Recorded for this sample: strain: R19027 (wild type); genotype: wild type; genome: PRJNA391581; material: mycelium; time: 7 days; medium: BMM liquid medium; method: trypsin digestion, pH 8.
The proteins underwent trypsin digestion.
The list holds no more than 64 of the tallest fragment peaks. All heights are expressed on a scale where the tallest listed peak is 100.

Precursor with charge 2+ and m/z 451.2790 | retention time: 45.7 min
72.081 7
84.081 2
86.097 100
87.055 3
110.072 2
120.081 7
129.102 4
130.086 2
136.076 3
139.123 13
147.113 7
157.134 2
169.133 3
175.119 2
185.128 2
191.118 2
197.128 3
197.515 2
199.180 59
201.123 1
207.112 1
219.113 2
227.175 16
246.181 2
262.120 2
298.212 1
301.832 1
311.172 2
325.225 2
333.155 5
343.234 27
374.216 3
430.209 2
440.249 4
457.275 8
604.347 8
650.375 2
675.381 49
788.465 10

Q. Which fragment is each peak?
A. 147.113 = y1; 246.181 = y2; 343.234 = y3; 457.275 = y4; 604.347 = y5; 675.381 = y6; 788.465 = y7; 227.175 = b2; 298.212 = b3; 129.102 = y1-18; 130.086 = y1-17; 325.225 = y3-18; 440.249 = y4-17; 199.180 = a2; 157.134 = int LA-28; 169.133 = int PV-28; 185.128 = int LA; 191.118 = int AF-28; 197.128 = int PV; 219.113 = int AF; 262.120 = int FN; 311.172 = int NPV; 333.155 = int AFN; 430.209 = int AFNP; 72.081 = Imm-V; 84.081 = Imm-K-17; 86.097 = Imm-L/I; 87.055 = Imm-N; 120.081 = Imm-F

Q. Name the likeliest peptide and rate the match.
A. LLAFNPVK
Confidence: confident, 99%

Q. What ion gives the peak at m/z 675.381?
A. m/z 675.381: y6, the last 6 residues (AFNPVK), charge 1+.